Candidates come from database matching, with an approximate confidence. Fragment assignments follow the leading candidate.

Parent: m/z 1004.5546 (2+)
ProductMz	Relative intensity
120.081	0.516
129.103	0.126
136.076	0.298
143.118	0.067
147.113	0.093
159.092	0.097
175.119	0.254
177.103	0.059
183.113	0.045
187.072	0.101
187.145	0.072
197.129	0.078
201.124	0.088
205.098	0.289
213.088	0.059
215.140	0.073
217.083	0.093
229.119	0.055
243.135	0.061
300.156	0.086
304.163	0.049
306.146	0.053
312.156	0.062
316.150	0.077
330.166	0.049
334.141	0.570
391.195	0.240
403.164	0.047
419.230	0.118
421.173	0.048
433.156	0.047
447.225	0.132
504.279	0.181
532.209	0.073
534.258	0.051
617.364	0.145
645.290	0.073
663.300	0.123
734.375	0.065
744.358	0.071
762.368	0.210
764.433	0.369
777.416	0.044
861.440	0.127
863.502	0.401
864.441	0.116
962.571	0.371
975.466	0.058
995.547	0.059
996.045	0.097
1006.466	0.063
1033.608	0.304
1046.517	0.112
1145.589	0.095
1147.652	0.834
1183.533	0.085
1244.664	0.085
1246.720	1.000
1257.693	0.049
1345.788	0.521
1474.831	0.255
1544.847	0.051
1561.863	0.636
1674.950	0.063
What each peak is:
ion	m/z
imm F	120.081
y1	175.119
a2	177.103
internal-IS-18	183.113
internal-GE	187.072
internal-IS	201.124
b2	205.098
internal-EI-28	215.140
internal-SE	217.083
internal-EV	229.119
internal-EI	243.135
internal-GEI	300.156
y2	304.163
a3	306.146
internal-EIS-18	312.156
internal-SEV	316.150
internal-EIS	330.166
b3	334.141
y3	391.195
a4	419.230
b4	447.225
y4	504.279
b5	534.258
y5	617.364
b6-18	645.290
b6	663.300
a7	734.375
b7-18	744.358
b7	762.368
y6	764.433
b8	861.440
y7	863.502
y8	962.571
precursor-18^2+	995.547
precursor-18^2+ isotope	996.045
y9	1033.608
b10	1046.517
b11	1145.589
y10	1147.652
b12	1244.664
y11	1246.720
y12	1345.788
y13	1474.831
y14-17	1544.847
y14	1561.863
y15	1674.950
Suggested sequence: FGEISEVVNAVVFLLSER
How sure: 99%
Also possible: -
Monoisotopic mass: 2007.0677 Da; Explained intensity: 86%; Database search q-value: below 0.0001; From protein: Ketoreductase domain-containing protein (A0A8R1WJE0); Location: 209-226; Taxon: Bombyx mori; Neutral mass: 2007.095 Da; Order not fixed by the main ion series: F1-G2

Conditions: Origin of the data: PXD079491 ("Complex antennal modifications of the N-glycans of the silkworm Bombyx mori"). Source organism: Bombyx mori. Experimental condition: extract: HILIC glycopeptide enrichment, trypsin in-solution digest. The digesting enzyme was trypsin. Instrument = Q Exactive HF; fragmentation = HCD.